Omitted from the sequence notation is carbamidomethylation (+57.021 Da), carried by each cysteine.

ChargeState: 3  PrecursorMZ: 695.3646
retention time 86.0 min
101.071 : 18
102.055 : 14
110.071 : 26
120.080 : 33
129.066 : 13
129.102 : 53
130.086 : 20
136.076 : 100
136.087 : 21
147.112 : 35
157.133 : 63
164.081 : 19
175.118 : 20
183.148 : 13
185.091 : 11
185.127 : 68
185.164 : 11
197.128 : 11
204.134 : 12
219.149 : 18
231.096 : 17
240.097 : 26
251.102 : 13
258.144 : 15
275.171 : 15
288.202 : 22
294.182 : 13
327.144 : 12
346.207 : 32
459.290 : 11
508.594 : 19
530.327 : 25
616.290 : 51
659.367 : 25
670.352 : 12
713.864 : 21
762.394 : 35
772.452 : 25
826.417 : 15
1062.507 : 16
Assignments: 147.11 -> y1 +K, 275.17 -> y2 +Q, 346.21 -> y3 +A, 459.29 -> y4 +L, 530.33 -> y5 +A, 659.37 -> y6 +E, 772.45 -> y7 +L, 616.29 -> b6, 129.10 -> y1-18, 130.09 -> y1-17, 258.14 -> y2-17, 101.07 -> imm Q, 102.06 -> imm E
Matches:
#1 KAESAEPLTEQQLEALAQK - 99%
Chemical formula: C89H150N24O33; Calculated mass: 2083.0797 Da; Precursor mass error: -3.7 ppm; Bond coverage: 8 of 18; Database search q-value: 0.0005; Observed mass: 2083.072 Da; Residues the ladder does not order: K1-E6, P7-Q12

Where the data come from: Enzyme used for proteolysis: trypsin. The spectra come from Q Exactive, and fragmentation was by HCD.